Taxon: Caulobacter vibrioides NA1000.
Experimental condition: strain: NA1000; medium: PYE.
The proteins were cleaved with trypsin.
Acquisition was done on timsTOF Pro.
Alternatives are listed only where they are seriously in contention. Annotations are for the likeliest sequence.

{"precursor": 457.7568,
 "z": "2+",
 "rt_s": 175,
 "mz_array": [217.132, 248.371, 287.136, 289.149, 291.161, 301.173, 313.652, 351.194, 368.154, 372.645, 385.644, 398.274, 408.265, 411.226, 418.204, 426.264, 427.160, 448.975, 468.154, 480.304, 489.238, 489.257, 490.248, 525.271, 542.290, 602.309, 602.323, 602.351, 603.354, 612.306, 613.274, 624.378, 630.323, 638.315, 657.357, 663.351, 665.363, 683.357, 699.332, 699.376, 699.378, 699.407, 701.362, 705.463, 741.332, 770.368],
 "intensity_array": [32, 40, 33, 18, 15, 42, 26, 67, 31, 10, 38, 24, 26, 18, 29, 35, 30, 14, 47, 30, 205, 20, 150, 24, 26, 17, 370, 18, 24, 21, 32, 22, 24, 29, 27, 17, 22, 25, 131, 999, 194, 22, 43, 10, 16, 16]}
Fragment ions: 418.20 y3+ | 489.24 y4+ | 602.32 y5+ | 699.38 y6+ | 426.26 b4+ | 408.27 b4-H2O+ | 398.27 a4+
Peptide call: SKPIAENR (0.98)
Mods: none | Calculated monoisotopic mass: 913.4981 Da | Share of listed intensity explained: 28% | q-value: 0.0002 | From protein: SsrA-binding protein (smpB, B8H482) | Taxon: Caulobacter vibrioides | Stretches of unproven order: S1-K2, E6-R8